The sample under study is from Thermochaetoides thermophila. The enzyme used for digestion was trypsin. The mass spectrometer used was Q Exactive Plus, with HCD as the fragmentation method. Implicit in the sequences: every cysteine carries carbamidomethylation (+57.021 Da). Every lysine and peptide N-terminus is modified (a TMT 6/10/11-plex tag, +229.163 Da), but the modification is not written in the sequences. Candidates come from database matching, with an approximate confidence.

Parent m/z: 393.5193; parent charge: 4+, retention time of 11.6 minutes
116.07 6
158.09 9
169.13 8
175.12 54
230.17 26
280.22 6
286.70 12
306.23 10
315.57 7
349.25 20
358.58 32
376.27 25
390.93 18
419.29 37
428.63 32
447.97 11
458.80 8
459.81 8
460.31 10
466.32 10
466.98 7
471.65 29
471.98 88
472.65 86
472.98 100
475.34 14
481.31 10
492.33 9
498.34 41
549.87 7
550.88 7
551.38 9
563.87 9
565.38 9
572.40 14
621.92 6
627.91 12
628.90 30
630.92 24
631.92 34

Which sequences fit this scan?
KKEPLLR (confidence 98%)

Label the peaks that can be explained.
[(175.12, "y_1"), (498.34, "y_4"), (315.57, "b_2+++"), (358.58, "b_3+++"), (390.93, "b_4+++"), (428.63, "b_5+++"), (466.32, "b_6+++"), (158.09, "y_1-NH3"), (481.31, "y_4-NH3"), (230.17, "cleaved tag")]

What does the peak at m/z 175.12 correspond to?
m/z 175.12: y_1, the last residue (R), charge 1+.

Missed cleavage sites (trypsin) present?
2 missed, following K1 and K2.

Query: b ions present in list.
b2, b3, b4, b5 and b6.

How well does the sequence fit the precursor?
Theoretical m/z = 393.5207, thus error = -3.7 ppm.